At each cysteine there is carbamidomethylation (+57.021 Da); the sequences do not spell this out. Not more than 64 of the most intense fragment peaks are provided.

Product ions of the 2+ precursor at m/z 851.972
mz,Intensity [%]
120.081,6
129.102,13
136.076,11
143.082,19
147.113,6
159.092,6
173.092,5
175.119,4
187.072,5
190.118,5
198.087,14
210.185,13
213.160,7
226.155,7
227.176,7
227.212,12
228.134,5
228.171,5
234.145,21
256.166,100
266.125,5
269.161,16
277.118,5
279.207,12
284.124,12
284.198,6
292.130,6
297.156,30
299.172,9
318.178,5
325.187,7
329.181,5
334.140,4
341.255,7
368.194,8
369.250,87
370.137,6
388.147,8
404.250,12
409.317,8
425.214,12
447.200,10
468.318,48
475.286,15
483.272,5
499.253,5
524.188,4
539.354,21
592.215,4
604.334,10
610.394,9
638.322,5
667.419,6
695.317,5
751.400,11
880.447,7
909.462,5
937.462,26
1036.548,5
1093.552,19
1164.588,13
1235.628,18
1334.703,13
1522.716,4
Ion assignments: y1 at 147.11; y2 at 234.15; y4 at 404.25; y5 at 475.29; y6 at 604.33; y7 at 751.40; y8 at 880.45; y9 at 937.46; y11 at 1093.55; y12 at 1164.59; y13 at 1235.63; y14 at 1334.70; b1 at 143.08; b2 at 256.17; b3 at 369.25; b4 at 468.32; b5 at 539.35; b6 at 610.39; b7 at 667.42; y1-H2O at 129.10; a2 at 228.17; a3 at 341.26; internal-GE at 187.07; internal-IV at 213.16; internal-LI at 227.18; internal-AGV at 228.13; internal-EF at 277.12; internal-IVA at 284.20; internal-VAAG at 299.17; internal-AGIS at 329.18; internal-GEF at 334.14; imm. F at 120.08
Call: (carb)-VLIVAAGVGEFEAGISK 99%
Chemical formula: C77H127N19O24
Matched intensity: 67%
Bond coverage: 15 of 16

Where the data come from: The sample originates from Homo sapiens. Sample conditions: clinical group: histologically normal; time: adult; material: monocytes; extract: basic reversed-phase peptide fractionation; method: basic reversed-phase fractionation, LTQ Orbitrap Elite; fraction: 02. These are HCD spectra.